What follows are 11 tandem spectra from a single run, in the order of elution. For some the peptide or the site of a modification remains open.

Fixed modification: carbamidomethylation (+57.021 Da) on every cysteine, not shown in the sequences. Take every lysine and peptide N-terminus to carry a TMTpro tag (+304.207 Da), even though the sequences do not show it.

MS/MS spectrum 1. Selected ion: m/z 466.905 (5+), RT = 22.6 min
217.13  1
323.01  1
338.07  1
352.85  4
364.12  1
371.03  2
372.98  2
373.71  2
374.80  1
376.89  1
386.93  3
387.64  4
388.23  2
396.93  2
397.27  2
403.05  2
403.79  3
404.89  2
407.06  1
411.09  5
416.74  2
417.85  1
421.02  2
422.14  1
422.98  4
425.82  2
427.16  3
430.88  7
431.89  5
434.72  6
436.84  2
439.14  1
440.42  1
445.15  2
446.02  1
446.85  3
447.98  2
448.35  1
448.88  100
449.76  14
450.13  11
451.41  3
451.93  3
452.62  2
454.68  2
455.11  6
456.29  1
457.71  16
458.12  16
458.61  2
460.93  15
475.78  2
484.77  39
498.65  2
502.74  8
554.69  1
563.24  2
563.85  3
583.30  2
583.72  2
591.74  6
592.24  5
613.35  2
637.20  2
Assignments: none
Candidates, best first: unknown

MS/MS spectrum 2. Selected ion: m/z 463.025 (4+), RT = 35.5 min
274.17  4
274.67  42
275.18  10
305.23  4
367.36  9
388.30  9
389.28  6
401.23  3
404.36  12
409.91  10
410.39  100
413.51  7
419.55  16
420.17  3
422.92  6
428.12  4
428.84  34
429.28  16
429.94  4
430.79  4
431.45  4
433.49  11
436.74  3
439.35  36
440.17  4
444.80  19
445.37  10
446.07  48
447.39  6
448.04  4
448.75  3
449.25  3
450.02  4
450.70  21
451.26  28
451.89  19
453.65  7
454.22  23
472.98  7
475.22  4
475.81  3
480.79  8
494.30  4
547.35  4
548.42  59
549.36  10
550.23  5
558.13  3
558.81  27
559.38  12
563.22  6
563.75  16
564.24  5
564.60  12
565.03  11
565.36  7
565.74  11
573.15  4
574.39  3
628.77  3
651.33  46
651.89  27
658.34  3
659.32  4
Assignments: none
Candidates, best first: unassigned

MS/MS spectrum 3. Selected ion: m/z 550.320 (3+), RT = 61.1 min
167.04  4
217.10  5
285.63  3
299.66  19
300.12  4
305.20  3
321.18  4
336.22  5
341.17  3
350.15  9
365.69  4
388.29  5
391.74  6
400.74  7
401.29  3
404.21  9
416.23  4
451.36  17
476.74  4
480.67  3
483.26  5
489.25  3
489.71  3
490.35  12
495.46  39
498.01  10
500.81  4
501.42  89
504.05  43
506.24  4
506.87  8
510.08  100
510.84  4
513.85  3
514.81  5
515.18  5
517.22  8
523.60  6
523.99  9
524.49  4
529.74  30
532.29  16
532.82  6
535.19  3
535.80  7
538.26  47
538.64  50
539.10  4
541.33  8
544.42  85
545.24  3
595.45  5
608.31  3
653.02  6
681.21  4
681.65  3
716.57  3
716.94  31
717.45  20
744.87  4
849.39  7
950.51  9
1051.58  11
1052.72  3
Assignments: none
Candidates, best first: none found

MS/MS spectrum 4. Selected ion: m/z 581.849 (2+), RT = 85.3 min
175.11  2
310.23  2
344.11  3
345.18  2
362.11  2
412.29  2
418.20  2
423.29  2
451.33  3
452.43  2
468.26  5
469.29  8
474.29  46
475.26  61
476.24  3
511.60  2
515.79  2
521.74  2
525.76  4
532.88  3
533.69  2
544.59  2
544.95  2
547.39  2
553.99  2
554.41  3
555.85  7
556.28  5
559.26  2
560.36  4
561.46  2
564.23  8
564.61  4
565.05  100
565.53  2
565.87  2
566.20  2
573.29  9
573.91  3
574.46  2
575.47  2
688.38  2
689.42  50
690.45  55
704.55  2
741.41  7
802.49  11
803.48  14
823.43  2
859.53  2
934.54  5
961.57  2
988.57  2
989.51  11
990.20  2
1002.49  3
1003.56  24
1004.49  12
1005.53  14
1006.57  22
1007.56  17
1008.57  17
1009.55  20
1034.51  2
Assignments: 175.11: y1, 474.29: y3, 688.38: y5, 362.11: b1, 475.26: b2, 689.42: b4, 802.49: b5, 344.11: y2-NH3, 556.28: b3-H2O, 476.24: b2 13C
Candidates, best first: {"GLVDLWR": "weak, 60%"}

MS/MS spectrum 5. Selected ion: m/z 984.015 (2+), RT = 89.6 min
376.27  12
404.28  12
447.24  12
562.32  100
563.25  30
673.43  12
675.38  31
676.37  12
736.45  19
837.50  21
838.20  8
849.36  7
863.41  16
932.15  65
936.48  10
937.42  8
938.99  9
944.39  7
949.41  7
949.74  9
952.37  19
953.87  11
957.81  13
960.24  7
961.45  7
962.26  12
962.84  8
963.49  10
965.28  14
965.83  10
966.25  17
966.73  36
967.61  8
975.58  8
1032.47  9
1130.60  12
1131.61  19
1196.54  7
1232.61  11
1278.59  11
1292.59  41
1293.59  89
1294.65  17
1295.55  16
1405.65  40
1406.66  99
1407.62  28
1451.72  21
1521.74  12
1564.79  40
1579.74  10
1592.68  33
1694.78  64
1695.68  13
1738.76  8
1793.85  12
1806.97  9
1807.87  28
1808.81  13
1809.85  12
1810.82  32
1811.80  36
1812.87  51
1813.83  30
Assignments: 837.50: y7, 936.48: y8, 1292.59: y11, 1405.65: y12, 376.27: b1, 447.24: b2, 562.32: b3, 675.38: b4, 1130.60: b8, 563.25: b3 13C, 676.37: b4 13C
Candidates, best first: {"AADLPCVVFSVDDVR": "moderate, 70%"}

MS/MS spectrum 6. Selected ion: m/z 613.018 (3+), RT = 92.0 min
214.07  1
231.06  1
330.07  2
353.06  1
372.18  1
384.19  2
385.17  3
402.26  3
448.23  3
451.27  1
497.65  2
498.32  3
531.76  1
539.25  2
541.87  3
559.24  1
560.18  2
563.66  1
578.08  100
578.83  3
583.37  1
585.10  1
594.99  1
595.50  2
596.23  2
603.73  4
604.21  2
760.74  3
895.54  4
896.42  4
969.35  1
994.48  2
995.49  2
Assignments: none
Candidates, best first: no reliable match

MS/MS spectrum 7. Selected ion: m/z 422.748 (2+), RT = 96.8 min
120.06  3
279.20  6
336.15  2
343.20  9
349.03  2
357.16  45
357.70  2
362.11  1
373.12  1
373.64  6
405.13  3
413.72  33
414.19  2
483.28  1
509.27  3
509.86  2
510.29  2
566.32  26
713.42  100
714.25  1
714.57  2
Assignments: none
Candidates, best first: no confident match

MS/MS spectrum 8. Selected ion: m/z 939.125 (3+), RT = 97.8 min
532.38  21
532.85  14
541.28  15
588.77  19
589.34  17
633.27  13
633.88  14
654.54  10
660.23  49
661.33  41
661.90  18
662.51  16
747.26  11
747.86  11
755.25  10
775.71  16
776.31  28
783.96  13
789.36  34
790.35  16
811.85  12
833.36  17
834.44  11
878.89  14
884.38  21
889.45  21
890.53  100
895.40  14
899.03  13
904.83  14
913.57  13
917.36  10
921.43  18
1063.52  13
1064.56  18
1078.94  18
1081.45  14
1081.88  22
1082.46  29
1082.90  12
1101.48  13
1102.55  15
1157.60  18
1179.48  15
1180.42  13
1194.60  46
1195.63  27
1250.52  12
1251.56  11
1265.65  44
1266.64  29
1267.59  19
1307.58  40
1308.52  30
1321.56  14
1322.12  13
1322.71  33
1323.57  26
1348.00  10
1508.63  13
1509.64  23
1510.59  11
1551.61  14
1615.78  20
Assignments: none
Candidates, best first: unidentified

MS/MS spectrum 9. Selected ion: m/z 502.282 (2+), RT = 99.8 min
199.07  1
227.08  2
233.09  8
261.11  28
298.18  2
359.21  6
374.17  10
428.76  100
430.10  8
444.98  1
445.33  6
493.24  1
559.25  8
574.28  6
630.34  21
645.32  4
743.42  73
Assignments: none
Candidates, best first: unidentified

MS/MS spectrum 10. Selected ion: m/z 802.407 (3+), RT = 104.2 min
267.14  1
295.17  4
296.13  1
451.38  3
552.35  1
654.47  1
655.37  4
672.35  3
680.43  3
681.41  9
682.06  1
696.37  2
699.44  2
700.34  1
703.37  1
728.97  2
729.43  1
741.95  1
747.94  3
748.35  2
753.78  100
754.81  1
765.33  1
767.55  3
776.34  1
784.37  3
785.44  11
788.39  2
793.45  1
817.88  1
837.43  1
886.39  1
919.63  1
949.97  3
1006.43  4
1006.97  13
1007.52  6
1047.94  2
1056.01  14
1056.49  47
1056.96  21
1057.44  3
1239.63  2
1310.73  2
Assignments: none
Candidates, best first: no peptide assigned

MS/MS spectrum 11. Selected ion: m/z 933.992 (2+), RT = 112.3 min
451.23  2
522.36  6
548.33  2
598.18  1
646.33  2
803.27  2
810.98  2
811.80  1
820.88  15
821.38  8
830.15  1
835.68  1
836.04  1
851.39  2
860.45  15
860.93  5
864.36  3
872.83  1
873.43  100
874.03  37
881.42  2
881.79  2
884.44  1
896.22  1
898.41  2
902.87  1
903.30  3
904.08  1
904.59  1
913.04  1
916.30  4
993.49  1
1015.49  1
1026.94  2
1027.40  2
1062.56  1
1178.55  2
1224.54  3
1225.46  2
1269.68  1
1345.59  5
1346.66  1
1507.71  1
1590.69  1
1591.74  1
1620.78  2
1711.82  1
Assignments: none
Candidates, best first: no confident match

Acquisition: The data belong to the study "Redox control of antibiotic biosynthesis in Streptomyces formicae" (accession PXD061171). The sample is from Streptomyces formicae. Sample conditions: material: whole-cell biomass; medium: SFM agar; time: 5 days growth. The sample was digested using trypsin. Acquisition details: instrument Orbitrap Eclipse, fragmentation CID. Fragment m/z values are accurate only to about 0.5.